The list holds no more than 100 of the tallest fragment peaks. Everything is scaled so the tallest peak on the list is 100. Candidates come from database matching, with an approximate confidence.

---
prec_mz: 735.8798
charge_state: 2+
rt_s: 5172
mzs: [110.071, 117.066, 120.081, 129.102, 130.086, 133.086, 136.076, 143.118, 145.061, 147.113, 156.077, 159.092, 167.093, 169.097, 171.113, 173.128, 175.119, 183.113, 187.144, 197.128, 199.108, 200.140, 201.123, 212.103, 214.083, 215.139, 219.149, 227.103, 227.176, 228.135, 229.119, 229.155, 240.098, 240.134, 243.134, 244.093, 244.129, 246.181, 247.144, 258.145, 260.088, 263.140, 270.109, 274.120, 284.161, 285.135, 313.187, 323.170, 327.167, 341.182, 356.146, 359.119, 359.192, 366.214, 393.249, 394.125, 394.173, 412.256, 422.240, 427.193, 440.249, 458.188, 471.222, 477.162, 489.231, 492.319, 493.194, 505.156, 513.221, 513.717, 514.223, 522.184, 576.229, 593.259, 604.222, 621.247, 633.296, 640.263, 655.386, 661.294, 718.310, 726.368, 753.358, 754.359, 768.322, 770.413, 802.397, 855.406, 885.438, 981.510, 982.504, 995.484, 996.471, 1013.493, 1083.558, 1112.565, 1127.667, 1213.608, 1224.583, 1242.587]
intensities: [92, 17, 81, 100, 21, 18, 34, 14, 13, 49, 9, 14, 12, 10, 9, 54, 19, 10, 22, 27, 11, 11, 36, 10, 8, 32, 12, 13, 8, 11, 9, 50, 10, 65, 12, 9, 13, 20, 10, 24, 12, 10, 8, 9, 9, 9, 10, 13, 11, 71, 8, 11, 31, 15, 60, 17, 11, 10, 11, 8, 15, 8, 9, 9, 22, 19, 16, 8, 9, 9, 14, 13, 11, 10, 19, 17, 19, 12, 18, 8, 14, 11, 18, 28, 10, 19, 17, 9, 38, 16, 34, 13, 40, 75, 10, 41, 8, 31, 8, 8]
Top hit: GSLTVQDDYVFVK (favoured)
Measured neutral mass: 1469.745 Da
Annotated peaks: 129.10 -> y(1)-H2O, 120.08 -> immonium F, 1013.49 -> y(8), 341.18 -> b(4)-H2O, 240.13 -> b(3)-H2O, 393.25 -> y(3), 173.13 -> internal SL-CO, 229.16 -> y(2)-NH3, 147.11 -> y(1), 1112.57 -> y(9), 996.47 -> y(8)-NH3, 885.44 -> y(7), 201.12 -> internal SL, 136.08 -> immonium Y, 215.14 -> internal LT, 1213.61 -> y(10), 359.19 -> b(4), 197.13 -> internal LT-H2O, 258.15 -> b(3), 187.14 -> internal LT-CO, 130.09 -> y(1)-NH3, 246.18 -> y(2), 492.32 -> y(4), 770.41 -> y(6), 655.39 -> y(5), 117.07 -> a(2), 394.13 -> internal DDY, 493.19 -> internal DDYV, 440.25 -> b(5)-H2O, 522.18 -> internal QDDY, 995.48 -> y(8)-H2O, 145.06 -> b(2), 219.15 -> internal VF-CO, 200.14 -> internal VQ-CO, 359.12 -> internal QDD, 228.14 -> internal VQ, 183.11 -> internal SL-H2O, 263.14 -> internal YV, 247.14 -> internal VF, 244.09 -> internal QD, 458.19 -> internal VQDD

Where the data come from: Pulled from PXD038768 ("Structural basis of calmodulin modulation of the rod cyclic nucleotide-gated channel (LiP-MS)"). The origin of the sample is Bos taurus. The proteins had been digested by trypsin. How were the spectra acquired? On Orbitrap Exploris 480, using HCD.